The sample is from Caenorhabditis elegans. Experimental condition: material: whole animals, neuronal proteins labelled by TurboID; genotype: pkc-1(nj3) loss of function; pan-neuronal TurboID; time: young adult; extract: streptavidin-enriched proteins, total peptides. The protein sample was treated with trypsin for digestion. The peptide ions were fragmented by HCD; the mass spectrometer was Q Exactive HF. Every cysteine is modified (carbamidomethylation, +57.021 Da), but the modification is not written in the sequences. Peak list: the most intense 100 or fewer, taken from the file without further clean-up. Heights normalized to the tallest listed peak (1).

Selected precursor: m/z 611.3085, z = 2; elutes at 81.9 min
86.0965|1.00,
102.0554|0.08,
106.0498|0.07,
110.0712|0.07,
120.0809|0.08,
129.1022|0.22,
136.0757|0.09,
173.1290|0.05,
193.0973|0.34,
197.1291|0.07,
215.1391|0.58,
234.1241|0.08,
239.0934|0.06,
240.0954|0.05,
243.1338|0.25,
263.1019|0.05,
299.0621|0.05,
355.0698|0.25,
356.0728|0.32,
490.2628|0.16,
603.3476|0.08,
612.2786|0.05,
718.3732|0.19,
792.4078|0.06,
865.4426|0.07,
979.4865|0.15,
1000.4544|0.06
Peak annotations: 490.2628: y5, 603.3476: y6, 718.3732: y7, 865.4426: y8, 979.4865: y9, 243.1338: b2, 129.1022: y1-H2O, 215.1391: a2, 263.1019: int. FD, 86.0965: imm L/I, 102.0554: imm E, 120.0809: imm F
Assignment: IENFDISAQGK (99%)
Modifications: none | Theoretical neutral mass: 1220.6037 Da | Matched intensity: 63% | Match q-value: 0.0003 | Source protein: ABC transporter domain-containing protein (abcf-1, Q19554) | Location: 82-92 | Species: Caenorhabditis elegans | Measured neutral mass: 1220.602 Da | Order not fixed by the main ion series: I1-E2, S7-K11